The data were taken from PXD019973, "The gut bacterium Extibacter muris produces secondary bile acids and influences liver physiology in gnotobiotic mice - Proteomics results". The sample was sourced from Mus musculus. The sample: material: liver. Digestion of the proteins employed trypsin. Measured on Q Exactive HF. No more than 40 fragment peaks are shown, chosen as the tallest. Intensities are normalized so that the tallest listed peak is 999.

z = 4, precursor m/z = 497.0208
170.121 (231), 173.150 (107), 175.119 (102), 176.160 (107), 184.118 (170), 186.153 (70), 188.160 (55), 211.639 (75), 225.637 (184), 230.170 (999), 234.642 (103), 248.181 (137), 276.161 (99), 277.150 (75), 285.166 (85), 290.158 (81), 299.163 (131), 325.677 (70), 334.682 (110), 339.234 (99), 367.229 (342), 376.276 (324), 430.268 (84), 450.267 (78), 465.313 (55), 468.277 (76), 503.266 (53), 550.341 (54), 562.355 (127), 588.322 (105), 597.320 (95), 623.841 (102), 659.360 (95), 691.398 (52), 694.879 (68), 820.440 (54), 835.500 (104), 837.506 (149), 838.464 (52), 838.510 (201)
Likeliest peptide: [+229.1629]-HTEAAAAQREEWK[+229.1629]
Probability correct: 99%
Precursor error: +0.4 ppm; Bond coverage: 10 of 12; From protein: Heterogeneous nuclear ribonucleoprotein D0 (Hnrnpd, Q60668); Protein positions: 86-98; Taxon: Mus musculus
Assigned peaks:
170.121 231 unknown
173.150 107 unknown
175.119 102 unknown
176.160 107 unknown
184.118 170 b1²⁺
186.153 70 unknown
188.160 55 unknown
211.639 75 unknown
225.637 184 b2-H2O²⁺
230.170 999 whole tag
234.642 103 b2²⁺
248.181 137 unknown
276.161 99 unknown
277.150 75 unknown
285.166 85 int. QR
290.158 81 b3-H2O²⁺
299.163 131 b3²⁺
325.677 70 b4-H2O²⁺
334.682 110 b4²⁺
339.234 99 a1
367.229 342 b1
376.276 324 y1
430.268 84 unknown
450.267 78 b2-H2O
465.313 55 unknown
468.277 76 b2
503.266 53 unknown
550.341 54 unknown
562.355 127 y2
588.322 105 y7²⁺
597.320 95 b3
623.841 102 y8²⁺
659.360 95 y9²⁺
691.398 52 y3
694.879 68 y10²⁺
820.440 54 y4
835.500 104 unknown
837.506 149 unknown
838.464 52 unknown
838.510 201 unknown